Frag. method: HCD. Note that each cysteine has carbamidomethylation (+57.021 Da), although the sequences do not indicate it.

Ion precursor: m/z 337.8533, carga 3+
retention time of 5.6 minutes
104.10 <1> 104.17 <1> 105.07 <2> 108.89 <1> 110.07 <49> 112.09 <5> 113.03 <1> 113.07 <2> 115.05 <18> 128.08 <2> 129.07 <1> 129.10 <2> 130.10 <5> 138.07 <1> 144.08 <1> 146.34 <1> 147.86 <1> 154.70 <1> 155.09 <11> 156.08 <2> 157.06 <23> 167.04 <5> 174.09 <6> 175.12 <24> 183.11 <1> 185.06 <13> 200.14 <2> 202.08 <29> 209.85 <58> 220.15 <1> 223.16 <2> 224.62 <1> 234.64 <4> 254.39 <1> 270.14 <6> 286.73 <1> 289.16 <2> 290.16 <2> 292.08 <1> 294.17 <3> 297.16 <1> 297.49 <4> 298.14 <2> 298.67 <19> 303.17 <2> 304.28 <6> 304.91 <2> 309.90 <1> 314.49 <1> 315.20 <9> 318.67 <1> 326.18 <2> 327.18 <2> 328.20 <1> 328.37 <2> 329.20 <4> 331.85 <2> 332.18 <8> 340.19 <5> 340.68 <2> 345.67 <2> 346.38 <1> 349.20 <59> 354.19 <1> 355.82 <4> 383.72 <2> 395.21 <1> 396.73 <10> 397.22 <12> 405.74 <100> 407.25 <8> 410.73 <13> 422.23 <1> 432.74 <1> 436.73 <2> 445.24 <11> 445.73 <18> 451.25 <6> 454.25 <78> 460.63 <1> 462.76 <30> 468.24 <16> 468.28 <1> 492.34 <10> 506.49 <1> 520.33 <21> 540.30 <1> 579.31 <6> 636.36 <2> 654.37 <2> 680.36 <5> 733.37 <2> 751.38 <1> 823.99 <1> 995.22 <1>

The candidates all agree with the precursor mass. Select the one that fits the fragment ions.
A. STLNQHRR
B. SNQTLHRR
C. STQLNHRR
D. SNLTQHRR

Best fit: D

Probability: 99%
Ions assigned:
110.07 immonium H
112.09 immonium R-NH3
174.09 a2
175.12 y1
185.06 b2-NH3
202.08 b2
234.64 y3++
290.16 y4-NH3++
294.17 int HR
298.14 b3-NH3
298.67 y4++
331.85 precursor-H2O+++
332.18 precursor-NH3+++
340.19 y5-H2O++
340.68 y5-NH3++
349.20 y5++
396.73 y6-H2O++
397.22 y6-NH3++
405.74 y6++
422.23 int QHR
451.25 y3-NH3
454.25 y7-NH3++
462.76 y7++
468.28 y3
579.31 y4-NH3
680.36 y5-NH3